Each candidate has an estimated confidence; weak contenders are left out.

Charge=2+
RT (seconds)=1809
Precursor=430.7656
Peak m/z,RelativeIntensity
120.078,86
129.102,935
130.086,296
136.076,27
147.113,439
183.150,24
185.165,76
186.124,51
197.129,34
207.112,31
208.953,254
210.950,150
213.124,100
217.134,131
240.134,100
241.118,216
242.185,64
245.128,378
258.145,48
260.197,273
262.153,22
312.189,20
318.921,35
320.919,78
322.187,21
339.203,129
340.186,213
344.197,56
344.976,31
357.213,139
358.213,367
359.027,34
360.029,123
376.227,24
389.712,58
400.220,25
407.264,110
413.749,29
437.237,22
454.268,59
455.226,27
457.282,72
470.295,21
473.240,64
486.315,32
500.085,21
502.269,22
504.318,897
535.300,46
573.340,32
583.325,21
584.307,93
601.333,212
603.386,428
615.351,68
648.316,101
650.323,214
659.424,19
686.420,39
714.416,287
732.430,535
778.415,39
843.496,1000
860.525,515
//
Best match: KEVPFLK, probability 0.99
Calculated mass: 859.5167 Da
Precursor mass error: -0.1 ppm
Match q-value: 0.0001
Source protein: Phospholipid scramblase (PLSCR, Q8IJH8)
Position in protein: 229-235
Organism: Plasmodium falciparum
Order not shown by the fragments: none
Fragment annotation: 129.102 = y1-H2O; 130.086 = y1-NH3; 147.113 = y1; 197.129 = VP internal; 217.134 = PF-CO internal; 240.134 = b2-H2O; 241.118 = b2-NH3; 242.185 = y2-H2O; 245.128 = PF internal; 258.145 = b2; 260.197 = y2; 339.203 = b3-H2O; 340.186 = b3-NH3; 344.197 = VPF internal; 357.213 = b3; 358.213 = PFL internal; 407.264 = y3; 437.237 = b4-NH3; 454.268 = b4; 457.282 = VPFL internal; 473.240 = EVPF internal; 504.318 = y4; 573.340 = a5; 583.325 = b5-H2O; 584.307 = b5-NH3; 601.333 = b5; 603.386 = y5; 686.420 = a6; 714.416 = b6; 732.430 = y6; 860.525 = precursor

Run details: organism=Plasmodium falciparum 3D7. Recorded for this sample: strain: 3D7; material: schizont-stage parasites (saponin-lysed infected erythrocytes); treatment: vehicle (DMSO); time: 11 hours labelling, 34 to 45 hours post-invasion; medium: RPMI 1640 with Albumax II; extract: YnMyr-labelled proteins, neutravidin enriched. enzyme=trypsin. Note that the instrument was Q Exactive.